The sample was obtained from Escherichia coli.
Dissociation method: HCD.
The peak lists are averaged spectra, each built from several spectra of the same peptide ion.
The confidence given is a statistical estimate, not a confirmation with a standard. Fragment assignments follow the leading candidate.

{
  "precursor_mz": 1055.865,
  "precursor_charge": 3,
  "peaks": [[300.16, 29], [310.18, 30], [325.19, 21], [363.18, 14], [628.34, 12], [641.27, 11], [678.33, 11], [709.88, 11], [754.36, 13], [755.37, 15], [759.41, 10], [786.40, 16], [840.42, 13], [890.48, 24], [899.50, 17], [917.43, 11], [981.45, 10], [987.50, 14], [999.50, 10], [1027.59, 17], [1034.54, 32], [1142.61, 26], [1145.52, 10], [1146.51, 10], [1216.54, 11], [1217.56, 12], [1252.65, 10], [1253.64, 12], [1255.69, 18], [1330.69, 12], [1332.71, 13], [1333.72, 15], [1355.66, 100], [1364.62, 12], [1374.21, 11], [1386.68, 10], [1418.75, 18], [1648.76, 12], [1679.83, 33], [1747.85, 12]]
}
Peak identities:
310.18 y2 +YK
786.40 y6
899.50 y7 +L
1027.59 y8 +K
1142.61 y9 +D
1255.69 y10 +I
628.34 y10^2
1418.75 y11 +Y
709.88 y11^2
759.41 y12^2 +V
890.48 y14^2 +FD
1252.65 y21^2
1330.69 y23^2 +GV
1374.21 y24^2 +S
1386.68 b14
1648.76 b16 +FD
1747.85 b17 +V
1253.64 b13-H2O
1034.54 p-CH4SO^3
300.16 int(IAD)
Rank 1: AAM[+15.9949]ESGVATRPIADFDVYIDKLTEFVYK
Est. probability: 90%
Competing matches: none in contention
PTMs: oxidation on M3 | Elemental formula: C144H221N33O45S